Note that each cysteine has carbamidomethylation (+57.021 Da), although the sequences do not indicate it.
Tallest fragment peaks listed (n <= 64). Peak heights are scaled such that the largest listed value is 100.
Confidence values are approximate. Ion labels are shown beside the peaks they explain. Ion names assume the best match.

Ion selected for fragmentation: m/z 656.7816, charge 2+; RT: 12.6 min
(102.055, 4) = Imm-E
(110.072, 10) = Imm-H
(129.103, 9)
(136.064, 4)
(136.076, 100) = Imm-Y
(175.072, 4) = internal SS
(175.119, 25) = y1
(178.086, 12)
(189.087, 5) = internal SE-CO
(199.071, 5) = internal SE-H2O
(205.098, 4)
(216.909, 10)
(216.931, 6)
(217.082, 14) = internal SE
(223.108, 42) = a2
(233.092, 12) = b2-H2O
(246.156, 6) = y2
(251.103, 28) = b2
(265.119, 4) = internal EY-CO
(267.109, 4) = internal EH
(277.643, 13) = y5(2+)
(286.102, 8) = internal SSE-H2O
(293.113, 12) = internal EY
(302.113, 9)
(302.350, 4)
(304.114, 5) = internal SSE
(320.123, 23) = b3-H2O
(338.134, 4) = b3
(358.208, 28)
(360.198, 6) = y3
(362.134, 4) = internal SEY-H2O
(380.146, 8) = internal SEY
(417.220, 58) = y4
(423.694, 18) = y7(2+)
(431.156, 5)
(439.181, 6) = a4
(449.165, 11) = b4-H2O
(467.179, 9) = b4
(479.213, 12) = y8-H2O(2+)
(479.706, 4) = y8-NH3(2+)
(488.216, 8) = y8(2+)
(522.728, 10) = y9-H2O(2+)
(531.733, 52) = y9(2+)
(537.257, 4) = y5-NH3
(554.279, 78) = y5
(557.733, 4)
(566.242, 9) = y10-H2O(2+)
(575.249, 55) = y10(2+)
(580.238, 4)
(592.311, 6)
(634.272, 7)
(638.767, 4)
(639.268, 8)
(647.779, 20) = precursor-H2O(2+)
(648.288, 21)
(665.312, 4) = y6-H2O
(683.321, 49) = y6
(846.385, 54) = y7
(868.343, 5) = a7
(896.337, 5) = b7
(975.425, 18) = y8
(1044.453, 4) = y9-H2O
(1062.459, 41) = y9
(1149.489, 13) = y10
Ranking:
1. YSSEYEHGNAR, probability 0.99
Chemical formula: C55H77N17O21
Calculated mass: 1311.5480 Da
Error: +0.5 ppm
Intensity explained: 86%
Cleavages seen: 10 of 10
Observed mass: 1311.549 Da

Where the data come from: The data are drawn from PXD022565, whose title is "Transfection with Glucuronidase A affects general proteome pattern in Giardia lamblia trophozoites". Species of origin: Giardia duodenalis assemblage B. Digested with trypsin. The fragmentation method was HCD, and the measurements were made on Q Exactive HF.